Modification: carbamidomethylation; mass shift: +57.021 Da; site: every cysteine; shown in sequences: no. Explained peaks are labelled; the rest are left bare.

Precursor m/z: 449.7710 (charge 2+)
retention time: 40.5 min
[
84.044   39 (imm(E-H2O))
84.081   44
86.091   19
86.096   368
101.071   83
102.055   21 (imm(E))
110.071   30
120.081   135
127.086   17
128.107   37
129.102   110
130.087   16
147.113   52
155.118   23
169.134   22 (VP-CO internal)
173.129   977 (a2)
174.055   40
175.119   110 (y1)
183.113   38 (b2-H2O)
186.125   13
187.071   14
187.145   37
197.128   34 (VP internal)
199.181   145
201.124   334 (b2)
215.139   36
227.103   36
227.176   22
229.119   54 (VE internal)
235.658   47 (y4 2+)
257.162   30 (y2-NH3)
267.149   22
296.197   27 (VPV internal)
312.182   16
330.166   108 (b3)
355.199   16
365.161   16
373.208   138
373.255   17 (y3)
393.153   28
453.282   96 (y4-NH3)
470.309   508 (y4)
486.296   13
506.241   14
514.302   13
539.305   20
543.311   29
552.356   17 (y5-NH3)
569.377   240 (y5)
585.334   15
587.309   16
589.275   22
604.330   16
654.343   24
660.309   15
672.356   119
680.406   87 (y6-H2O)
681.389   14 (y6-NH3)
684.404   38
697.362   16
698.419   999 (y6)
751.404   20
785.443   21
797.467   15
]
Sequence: TVEVPVVR
Posterior probability: 99%
Could also be: -
Modified residues: none
Precursor error: -1.0 ppm
Intensity explained: 66%
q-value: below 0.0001
Protein: Alveolin domain containing intermediate filament IMC1 (ALV1, A0A125YFV7)
Residues: 106-113
Precursor neutral mass: 897.527 Da
Order not fixed by the main ion series: T1-V2

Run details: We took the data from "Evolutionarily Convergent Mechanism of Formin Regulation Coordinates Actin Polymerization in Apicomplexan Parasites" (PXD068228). Biological source: Toxoplasma gondii ME49. Recorded for this sample: strain: ME49; extract: in-gel tryptic digest. Proteolysis: trypsin. Measurements were performed with Orbitrap Eclipse as the instrument.